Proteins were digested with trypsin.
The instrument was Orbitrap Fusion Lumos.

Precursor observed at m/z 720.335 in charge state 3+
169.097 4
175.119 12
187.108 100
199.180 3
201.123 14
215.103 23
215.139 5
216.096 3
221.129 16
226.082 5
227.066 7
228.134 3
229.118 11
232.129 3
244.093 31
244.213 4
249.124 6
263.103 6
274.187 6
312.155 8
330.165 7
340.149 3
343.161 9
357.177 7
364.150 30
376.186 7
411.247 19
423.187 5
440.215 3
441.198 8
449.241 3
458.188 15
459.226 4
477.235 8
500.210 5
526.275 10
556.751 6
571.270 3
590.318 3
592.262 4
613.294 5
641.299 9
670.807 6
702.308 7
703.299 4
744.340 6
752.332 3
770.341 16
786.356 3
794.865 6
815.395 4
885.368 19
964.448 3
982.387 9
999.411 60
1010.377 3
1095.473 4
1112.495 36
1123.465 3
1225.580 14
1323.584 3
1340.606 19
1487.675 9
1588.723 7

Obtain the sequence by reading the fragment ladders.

Precursor m/z 720.335 at 3+ works out to 2157.983 Da neutral mass.

y series, C-terminal end first, starting from the mass of water plus a proton (19.018):
y1 175.119: +156.101 = R
y2 274.187: +99.068 = V
y3 411.247: +137.060 = H
y4 526.275: +115.028 = D
y5 641.299: +115.024 = D
y6 770.341: +129.042 = E
y7 885.368: +115.027 = D
y8 999.411: +114.043 = N
y9 1112.495: +113.084 = L/I
y10 1225.580: +113.085 = L/I
y11 1340.606: +115.026 = D
y12 1487.675: +147.069 = F
y13 1588.723: +101.048 = T
From the last y ion to the intact peptide (MH+): 570.27 = residues not identified by this step

Start at 1.007 (a proton) and follow the b series from the N-terminus:
b2 215.103: +214.096 = a gap that could be D + V
b3 343.161: +128.058 = Q
b4 458.188: +115.027 = D
b5 571.270: +113.082 = L/I

These singly charged ions give only part of the sequence: (214.096 Da)QDLTFDLLNDEDDHVR. L stands for leucine or isoleucine, which have the same mass.

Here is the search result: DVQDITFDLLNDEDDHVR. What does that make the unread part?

Gap 214.096 -> DV (214.095)
Whole peptide: calculated 2157.981 Da, measured 2157.983.

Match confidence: firm, 99%
Peaks accounted for: {"175.119": "y_1", "187.108": "a_2", "201.123": "internal-DI-CO", "215.103": "b_2", "215.139": "internal-IT", "216.096": "internal-QD-CO", "221.129": "internal-TF-CO", "228.134": "internal-VQ", "229.118": "internal-DI", "244.093": "internal-QD", "249.124": "internal-TF", "263.103": "internal-FD", "274.187": "y_2", "312.155": "internal-DIT-H2O", "330.165": "internal-DIT", "343.161": "b_3", "357.177": "internal-QDI", "364.150": "internal-TFD", "376.186": "internal-FDL", "411.247": "y_3", "458.188": "b_4", "477.235": "internal-DITF", "500.210": "y_8++", "526.275": "y_4", "556.751": "y_9++", "571.270": "b_5", "613.294": "y_10++", "641.299": "y_5", "670.807": "y_11++", "744.340": "y_12++", "752.332": "y_6-H2O", "770.341": "y_6", "786.356": "y_13-NH3++", "794.865": "y_13++", "885.368": "y_7", "982.387": "y_8-NH3", "999.411": "y_8", "1095.473": "y_9-NH3", "1112.495": "y_9", "1225.580": "y_10", "1323.584": "y_11-NH3", "1340.606": "y_11", "1487.675": "y_12", "1588.723": "y_13"}